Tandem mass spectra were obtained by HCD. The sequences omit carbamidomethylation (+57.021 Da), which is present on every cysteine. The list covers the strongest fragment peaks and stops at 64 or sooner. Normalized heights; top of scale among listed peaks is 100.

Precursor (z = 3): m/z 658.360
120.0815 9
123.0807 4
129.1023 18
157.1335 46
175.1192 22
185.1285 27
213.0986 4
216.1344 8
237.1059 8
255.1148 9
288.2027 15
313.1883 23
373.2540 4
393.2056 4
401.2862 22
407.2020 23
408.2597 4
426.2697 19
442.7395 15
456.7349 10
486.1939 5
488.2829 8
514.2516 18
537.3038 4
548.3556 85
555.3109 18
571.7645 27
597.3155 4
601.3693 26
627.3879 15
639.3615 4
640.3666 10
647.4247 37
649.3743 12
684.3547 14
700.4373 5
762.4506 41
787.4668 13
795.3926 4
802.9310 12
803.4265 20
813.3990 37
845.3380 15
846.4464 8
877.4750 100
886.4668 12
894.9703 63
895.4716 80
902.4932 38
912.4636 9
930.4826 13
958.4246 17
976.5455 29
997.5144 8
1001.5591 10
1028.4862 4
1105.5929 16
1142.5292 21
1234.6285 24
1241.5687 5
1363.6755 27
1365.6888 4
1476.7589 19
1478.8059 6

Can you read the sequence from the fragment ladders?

Taking the precursor at m/z 658.360 with its charge of 3+, we get a neutral mass of 1972.058 Da.

Take water plus a proton (19.018) as the start and read the y series from the C-terminus:
y1 175.1192: +156.1014 = R
y2 288.2027: +113.0835 = L/I
y3 401.2862: +113.0835 = L/I
y4 548.3556: +147.0694 = F
y5 647.4247: +99.0691 = V
y6 762.4506: +115.0259 = D
y7 877.4750: +115.0244 = D
y8 976.5455: +99.0705 = V
y9 1105.5929: +129.0474 = E
y10 1234.6285: +129.0356 = E
y11 1363.6755: +129.0470 = E
y12 1476.7589: +113.0834 = L/I
What remains between the final y ion and the whole peptide (MH+)? 496.31 = an unresolved gap

b series, read from the N-terminus, beginning at a proton (1.007):
b2 185.1285: +184.1212 = tentatively A + L/I, order unknown
b ion 997.5144: +812.3859 = an unresolved gap

From b 185.1285, y 1476.7589 and the neutral mass: 312.19 = perhaps R + R

Sequence with mass gaps: {184.1212}{312.19}LEEEVDDVFLLR. L = Leu or Ile.

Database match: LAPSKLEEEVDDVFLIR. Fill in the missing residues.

LA weighs 184.121, for the gap of 184.1212.
PSK weighs 312.180, for the gap of 312.19.
Total: 1972.052 Da calculated, 1972.058 Da from the precursor.

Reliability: 0.99
Fragment assignments: 120.0815 -> imm(F); 157.1335 -> a2; 175.1192 -> y1; 185.1285 -> b2; 216.1344 -> SK internal; 288.2027 -> y2; 313.1883 -> PSK internal; 401.2862 -> y3; 426.2697 -> PSKL internal; 548.3556 -> y4; 555.3109 -> PSKLE internal; 647.4247 -> y5; 684.3547 -> PSKLEE internal; 762.4506 -> y6; 802.9310 -> y13 2+; 803.4265 -> y13 2+ iso1; 846.4464 -> y14 2+; 877.4750 -> y7; 886.4668 -> y15-NH3 2+; 894.9703 -> y15 2+; 895.4716 -> y15 2+ iso1; 930.4826 -> y16 2+; 976.5455 -> y8; 997.5144 -> b9; 1105.5929 -> y9; 1234.6285 -> y10; 1363.6755 -> y11; 1476.7589 -> y12